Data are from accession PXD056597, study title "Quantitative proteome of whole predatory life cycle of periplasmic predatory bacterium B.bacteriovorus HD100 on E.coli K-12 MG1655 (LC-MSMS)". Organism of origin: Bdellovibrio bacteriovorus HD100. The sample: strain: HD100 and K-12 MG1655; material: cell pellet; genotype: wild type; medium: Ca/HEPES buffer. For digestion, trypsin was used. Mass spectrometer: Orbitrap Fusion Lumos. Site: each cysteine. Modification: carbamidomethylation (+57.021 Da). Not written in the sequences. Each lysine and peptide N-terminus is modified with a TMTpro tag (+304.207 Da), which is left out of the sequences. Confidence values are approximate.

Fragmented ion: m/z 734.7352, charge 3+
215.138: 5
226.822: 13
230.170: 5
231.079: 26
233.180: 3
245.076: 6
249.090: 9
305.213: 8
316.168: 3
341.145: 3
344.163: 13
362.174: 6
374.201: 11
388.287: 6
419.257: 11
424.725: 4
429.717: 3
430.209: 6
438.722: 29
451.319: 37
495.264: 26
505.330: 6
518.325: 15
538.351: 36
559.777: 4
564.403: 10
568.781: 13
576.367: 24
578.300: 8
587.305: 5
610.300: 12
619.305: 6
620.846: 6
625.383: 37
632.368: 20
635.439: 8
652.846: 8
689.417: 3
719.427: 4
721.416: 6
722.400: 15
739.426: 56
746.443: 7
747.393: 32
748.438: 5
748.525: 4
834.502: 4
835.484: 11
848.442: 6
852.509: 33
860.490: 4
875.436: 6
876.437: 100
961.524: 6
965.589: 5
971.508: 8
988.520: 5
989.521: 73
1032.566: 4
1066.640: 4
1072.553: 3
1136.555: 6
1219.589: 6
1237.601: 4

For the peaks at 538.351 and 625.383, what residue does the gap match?
A gap of 87.032 fits serine (S), residue mass 87.032.

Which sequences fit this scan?
NVNDELM[+15.9949]TLLNSSK, almost certain, 99%

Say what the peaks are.
215.138 is int. TL | 231.079 is int. M[+15.9949]T-H2O | 245.076 is int. DE | 249.090 is int. M[+15.9949]T | 305.213 is tag ion | 344.163 is int. LM[+15.9949]T-H2O | 362.174 is int. LM[+15.9949]T | 419.257 is b1 | 451.319 is y1 | 518.325 is b2 | 538.351 is y2 | 625.383 is y3 | 632.368 is b3 | 721.416 is y4-H2O | 722.400 is y4-NH3 | 739.426 is y4 | 747.393 is b4 | 834.502 is y5-H2O | 835.484 is y5-NH3 | 848.442 is a5 | 852.509 is y5 | 876.437 is b5 | 961.524 is a6 | 965.589 is y6 | 971.508 is b6-H2O | 989.521 is b6 | 1066.640 is y7 | 1072.553 is b7-CH4SO | 1136.555 is b7 | 1219.589 is b8-H2O | 1237.601 is b8

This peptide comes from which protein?
Iron-containing redox enzyme family protein (Bd2464, Q6MKD5), residues 6 to 19.

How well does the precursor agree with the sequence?
The calculated m/z equals 734.7359; accordingly, the error equals -1.0 ppm.